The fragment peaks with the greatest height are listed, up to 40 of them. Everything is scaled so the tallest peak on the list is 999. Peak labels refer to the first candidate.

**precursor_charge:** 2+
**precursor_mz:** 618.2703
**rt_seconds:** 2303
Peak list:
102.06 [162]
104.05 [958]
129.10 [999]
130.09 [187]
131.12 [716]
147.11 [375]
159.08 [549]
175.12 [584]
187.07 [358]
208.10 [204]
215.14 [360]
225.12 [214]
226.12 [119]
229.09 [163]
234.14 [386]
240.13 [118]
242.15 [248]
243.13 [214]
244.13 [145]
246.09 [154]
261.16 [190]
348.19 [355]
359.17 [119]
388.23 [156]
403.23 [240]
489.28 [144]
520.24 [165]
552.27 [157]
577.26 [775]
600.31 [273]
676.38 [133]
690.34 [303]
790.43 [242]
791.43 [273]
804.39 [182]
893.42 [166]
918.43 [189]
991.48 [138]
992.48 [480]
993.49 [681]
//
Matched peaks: y1+ = 147.11, y2+ = 261.16, y3+ = 348.19, y5+ = 520.24, y6+ = 577.26, y7+ = 690.34, y8+ = 804.39, y9+ = 918.43, b2+ = 187.07, y1-H2O+ = 129.10, y1-NH3+ = 130.09, y2-NH3+ = 244.13, a2+ = 159.08, immonium M = 104.05
Putative peptide: DAMNNLGGDSNK (99%)
Mods: none
Formula: C47H78N16O21S
Theoretical neutral mass: 1234.5248 Da
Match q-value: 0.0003
From protein: Aconitate hydratase 1 (ACO1, Q42560)
Neutral mass: 1234.526 Da

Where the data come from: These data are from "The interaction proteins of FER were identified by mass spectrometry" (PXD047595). Sample origin: Arabidopsis thaliana. Experimental condition: genotype: FER-GFP transgenic; treatment: FER-GFP pull-down. Digestion enzyme: trypsin. How were the spectra acquired? On Q Exactive Plus, using HCD.